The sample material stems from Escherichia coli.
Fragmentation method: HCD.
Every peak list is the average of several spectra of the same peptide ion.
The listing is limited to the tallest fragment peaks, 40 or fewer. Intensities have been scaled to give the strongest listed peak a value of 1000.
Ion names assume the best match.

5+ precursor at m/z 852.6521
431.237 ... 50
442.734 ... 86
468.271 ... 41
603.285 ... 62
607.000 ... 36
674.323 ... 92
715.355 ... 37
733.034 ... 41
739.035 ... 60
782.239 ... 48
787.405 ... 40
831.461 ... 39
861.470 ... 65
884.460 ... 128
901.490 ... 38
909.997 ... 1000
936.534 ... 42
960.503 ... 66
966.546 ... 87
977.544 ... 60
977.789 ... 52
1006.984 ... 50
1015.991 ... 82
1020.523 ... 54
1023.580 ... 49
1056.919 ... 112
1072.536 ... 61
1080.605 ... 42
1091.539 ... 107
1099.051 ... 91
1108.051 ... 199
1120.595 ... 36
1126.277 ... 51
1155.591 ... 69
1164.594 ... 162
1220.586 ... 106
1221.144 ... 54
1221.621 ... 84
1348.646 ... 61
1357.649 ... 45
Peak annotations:
- y3, 431.237
- y5, 603.285
- y6, 674.323
- y7, 787.405
- y8, 884.460
- y8 2+, 442.734
- y16 2+, 861.470
- y17 2+, 909.997
- y17 3+, 607.000
- y18 2+, 966.546
- y29 3+, 1056.919
- y30 3+, 1080.605
- y31 3+, 1126.277
- b17 2+, 1015.991
- b18 2+, 1072.536
- b18 3+, 715.355
- b19 2+, 1108.051
- b19 3+, 739.035
- b20 2+, 1164.594
- b21 2+, 1221.144
- y17-NH3 2+, 901.490
- b17-H2O 2+, 1006.984
- b19-H2O 2+, 1099.051
- b20-H2O 2+, 1155.591
Likeliest peptide: ESKYIMMHAPTERLDEVIALLPGAERPTILPLAGDQQR 90%
Molecular formula: C187H308N52O57S2; Theoretical neutral mass: 4258.2242 Da; Share of listed intensity explained: 75%; Bond coverage: 14 of 37; From protein: ATP phosphoribosyltransferase (hisG, P60757)